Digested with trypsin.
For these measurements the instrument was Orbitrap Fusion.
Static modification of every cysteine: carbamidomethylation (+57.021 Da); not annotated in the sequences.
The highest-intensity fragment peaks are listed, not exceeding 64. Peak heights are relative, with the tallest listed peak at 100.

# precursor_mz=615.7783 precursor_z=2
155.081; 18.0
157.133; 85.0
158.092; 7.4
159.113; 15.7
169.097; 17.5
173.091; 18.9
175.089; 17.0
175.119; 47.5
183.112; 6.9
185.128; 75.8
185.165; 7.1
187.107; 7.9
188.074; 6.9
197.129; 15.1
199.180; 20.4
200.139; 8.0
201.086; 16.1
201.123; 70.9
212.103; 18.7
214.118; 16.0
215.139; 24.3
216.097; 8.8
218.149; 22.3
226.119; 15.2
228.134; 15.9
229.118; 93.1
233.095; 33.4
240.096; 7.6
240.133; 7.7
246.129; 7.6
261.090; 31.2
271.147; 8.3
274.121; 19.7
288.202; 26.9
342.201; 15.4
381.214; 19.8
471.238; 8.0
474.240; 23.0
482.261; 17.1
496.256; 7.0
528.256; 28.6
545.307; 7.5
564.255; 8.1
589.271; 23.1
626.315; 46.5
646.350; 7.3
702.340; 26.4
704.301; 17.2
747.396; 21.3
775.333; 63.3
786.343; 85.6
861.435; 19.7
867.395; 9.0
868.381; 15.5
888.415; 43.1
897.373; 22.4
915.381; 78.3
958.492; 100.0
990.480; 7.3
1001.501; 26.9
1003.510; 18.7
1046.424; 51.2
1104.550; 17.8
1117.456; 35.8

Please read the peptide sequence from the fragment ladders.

The precursor at m/z 615.7783 with charge 2+ has a neutral mass of 1229.542 Da.

y series | from C-terminus | start H2O + H+ (19.018):
y2 218.149: +199.131 = possibly A + K
y3 381.214: +163.065 = Y
y4 482.261: +101.047 = T
y6 626.315: +144.054 = possibly G + S
y7 786.343: +160.028 = C(+57.02)
y8 915.381: +129.038 = E
y9 1046.424: +131.043 = M
y10 1117.456: +71.032 = A
Gap between the last y ion and the whole peptide (MH+): 113.09 = L/I

Partial sequence: LAMEC[144.054]TY[199.131]. L = Leu or Ile.

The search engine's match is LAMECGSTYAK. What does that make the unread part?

GS weighs 144.053, for the gap of 144.054.
AK weighs 199.132, for the gap of 199.131.
Total: 1229.542 Da calculated, 1229.542 Da from the precursor.

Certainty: high, 99%
Peak annotations: 157.133 a2; 185.128 b2; 200.139 y2-H2O; 201.123 y2-NH3; 218.149 y2; 381.214 y3; 482.261 y4; 626.315 y6; 786.343 y7; 897.373 y8-H2O; 915.381 y8; 1046.424 y9; 1117.456 y10